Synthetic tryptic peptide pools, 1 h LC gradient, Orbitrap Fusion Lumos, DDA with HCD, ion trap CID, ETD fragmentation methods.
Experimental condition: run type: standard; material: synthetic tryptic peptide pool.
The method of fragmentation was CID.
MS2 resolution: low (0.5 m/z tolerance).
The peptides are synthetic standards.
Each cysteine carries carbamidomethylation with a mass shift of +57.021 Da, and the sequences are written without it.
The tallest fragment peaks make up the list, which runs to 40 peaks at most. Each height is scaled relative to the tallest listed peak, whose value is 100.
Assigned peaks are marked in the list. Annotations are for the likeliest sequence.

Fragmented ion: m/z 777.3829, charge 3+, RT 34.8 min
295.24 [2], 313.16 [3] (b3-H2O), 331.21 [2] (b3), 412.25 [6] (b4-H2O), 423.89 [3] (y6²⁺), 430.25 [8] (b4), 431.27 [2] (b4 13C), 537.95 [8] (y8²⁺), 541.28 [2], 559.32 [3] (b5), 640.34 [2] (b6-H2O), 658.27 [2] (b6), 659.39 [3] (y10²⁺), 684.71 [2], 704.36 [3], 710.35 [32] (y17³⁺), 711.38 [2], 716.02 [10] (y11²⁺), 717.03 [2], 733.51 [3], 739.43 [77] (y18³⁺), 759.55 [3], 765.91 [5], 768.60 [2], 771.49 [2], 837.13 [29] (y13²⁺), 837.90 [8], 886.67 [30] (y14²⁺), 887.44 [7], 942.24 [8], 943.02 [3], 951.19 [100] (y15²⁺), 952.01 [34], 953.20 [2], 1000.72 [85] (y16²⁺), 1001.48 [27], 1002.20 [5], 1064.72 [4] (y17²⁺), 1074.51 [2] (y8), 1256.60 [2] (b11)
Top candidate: DSKVEVIELQDVECEERPR [0.99]
Modified residues: only the fixed ones; Theoretical neutral mass: 2329.1220 Da; Error: +2.1 ppm; Residues whose order the peaks leave open: I7-E8, Q10-D11, V12-E13, C14-R19